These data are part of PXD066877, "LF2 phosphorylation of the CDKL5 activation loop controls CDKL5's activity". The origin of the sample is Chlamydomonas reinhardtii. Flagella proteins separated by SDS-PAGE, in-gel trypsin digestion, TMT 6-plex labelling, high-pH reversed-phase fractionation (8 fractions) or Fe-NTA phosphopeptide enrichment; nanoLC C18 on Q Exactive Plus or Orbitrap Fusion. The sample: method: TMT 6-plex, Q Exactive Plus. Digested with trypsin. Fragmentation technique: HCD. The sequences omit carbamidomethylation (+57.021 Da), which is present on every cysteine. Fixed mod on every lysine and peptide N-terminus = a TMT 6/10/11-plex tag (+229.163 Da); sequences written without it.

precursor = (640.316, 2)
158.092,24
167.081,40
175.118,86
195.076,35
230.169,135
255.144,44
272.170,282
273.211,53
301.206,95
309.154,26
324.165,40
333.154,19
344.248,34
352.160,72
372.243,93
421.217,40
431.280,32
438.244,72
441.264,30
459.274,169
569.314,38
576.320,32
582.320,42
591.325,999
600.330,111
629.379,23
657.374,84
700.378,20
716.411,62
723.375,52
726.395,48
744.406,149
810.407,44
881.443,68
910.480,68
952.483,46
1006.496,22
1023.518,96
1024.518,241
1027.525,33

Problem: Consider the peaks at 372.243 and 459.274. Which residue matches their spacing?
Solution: The two peaks differ by 87.031; this matches serine (S), residue mass 87.032.

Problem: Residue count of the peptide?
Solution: 10 residues in total.

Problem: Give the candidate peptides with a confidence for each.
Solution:
- AASPTSPS[Phospho]PR (prob. 98%)

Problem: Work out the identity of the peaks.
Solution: y1-NH3 at 158.092, y1 at 175.118, whole tag at 230.169, y2-NH3 at 255.144, y2 at 272.170, a1 at 273.211, b1 at 301.206, a2 at 344.248, b2 at 372.243, a3 at 431.280, y4-H3PO4 at 438.244, b3-H2O at 441.264, b3 at 459.274, precursor-H3PO4++ at 591.325, a5 at 629.379, b5 at 657.374, a6 at 716.411, y7-H3PO4 at 723.375, b6-H2O at 726.395, b6 at 744.406, y8-H3PO4 at 810.407, y9-H3PO4 at 881.443, b8-H3PO4 at 910.480

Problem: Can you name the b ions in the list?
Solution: b1, b2, b3, b5 and b6.

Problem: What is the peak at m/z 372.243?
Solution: Peak m/z 372.243 -> b2: the first 2 residues (AA), charge 1+.

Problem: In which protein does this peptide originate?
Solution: Uncharacterized protein (CHLRE_01g029800v5, A0A2K3E6P4), residues 542 to 551.

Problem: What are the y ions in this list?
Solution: y1 and y2.